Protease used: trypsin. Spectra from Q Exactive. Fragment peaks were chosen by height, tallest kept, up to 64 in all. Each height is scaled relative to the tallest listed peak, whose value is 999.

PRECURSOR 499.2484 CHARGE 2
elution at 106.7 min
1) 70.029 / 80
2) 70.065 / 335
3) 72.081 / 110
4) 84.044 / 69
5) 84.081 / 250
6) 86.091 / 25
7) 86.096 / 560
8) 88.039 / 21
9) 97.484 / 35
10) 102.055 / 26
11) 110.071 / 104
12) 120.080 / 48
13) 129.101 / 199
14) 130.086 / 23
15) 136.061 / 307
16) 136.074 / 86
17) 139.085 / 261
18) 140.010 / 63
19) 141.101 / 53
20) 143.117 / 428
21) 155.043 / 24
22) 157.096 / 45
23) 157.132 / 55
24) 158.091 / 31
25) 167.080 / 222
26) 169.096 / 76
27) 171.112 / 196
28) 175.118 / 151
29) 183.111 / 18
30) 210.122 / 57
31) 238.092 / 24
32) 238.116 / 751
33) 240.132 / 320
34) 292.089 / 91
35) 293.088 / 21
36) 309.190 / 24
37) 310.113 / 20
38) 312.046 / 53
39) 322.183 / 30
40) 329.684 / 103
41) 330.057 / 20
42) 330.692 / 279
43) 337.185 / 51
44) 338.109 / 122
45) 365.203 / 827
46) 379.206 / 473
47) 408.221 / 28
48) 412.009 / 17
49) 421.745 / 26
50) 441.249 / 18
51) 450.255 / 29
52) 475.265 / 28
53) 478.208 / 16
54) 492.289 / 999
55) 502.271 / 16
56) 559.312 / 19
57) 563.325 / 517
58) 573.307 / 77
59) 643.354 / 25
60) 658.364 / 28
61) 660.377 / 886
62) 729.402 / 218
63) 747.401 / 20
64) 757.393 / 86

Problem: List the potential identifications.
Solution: GLS[+79.9663]PALGFR
Assignment confidence: 99%

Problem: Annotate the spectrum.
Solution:
  175.118 y1
  322.183 y2
  379.206 y3
  492.289 y4
  563.325 y5
  660.377 y6
  330.692 y6^2
  171.112 b2
  338.109 b3
  158.091 y1-NH3
  475.265 y4-NH3
  643.354 y6-NH3
  729.402 y7-H3PO4
  365.203 y7-H3PO4^2
  421.745 y8-H3PO4^2
  240.132 b3-H3PO4
  337.185 b4-H3PO4
  408.221 b5-H3PO4
  143.117 a2
  310.113 a3
  450.255 parent-H3PO4^2
  141.101 internal-PA-CO
  169.096 internal-PA
  70.065 Imm-P
  86.096 Imm-L/I
  120.080 Imm-F

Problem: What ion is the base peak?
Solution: At m/z 492.289: y4, corresponding to the last 4 residues (LGFR), charge 1+.

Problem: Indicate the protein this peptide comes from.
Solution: Calcium binding protein 1 (CABP1, A0A5F7ZK70, Macaca mulatta), residues 174 to 182.

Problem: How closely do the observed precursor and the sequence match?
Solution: The m/z calculates to 499.2470, so the error is +2.9 ppm.

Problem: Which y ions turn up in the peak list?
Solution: y1, y2, y3, y4, y5 and y6.